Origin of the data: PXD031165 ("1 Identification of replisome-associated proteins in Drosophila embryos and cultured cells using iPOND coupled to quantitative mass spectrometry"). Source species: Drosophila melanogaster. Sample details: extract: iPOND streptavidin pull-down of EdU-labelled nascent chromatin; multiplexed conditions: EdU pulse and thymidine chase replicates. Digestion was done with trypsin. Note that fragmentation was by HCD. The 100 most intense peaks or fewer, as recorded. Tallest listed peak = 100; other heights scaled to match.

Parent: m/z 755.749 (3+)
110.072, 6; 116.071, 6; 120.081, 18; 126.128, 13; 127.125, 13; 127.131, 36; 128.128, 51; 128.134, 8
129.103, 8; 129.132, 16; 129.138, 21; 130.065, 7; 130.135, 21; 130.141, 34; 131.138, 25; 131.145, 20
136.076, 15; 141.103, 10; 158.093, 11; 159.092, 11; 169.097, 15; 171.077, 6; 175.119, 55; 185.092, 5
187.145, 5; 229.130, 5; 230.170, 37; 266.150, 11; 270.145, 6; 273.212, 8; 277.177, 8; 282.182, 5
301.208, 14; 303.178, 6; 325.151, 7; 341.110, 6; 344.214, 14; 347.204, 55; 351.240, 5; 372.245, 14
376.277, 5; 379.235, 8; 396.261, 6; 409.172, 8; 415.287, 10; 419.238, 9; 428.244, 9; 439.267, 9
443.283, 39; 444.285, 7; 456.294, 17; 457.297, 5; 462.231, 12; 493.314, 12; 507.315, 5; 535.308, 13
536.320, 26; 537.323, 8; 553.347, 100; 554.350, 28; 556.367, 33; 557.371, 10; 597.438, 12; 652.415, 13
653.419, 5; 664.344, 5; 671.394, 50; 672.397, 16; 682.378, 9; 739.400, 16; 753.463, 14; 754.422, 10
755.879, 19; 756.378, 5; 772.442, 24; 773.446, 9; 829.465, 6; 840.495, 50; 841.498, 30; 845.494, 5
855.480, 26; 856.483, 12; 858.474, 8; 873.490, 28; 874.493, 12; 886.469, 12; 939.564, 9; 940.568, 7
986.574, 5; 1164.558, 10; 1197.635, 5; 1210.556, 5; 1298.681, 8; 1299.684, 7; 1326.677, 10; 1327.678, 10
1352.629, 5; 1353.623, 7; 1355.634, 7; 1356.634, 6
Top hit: no reliable match
Neutral mass: 2264.225 Da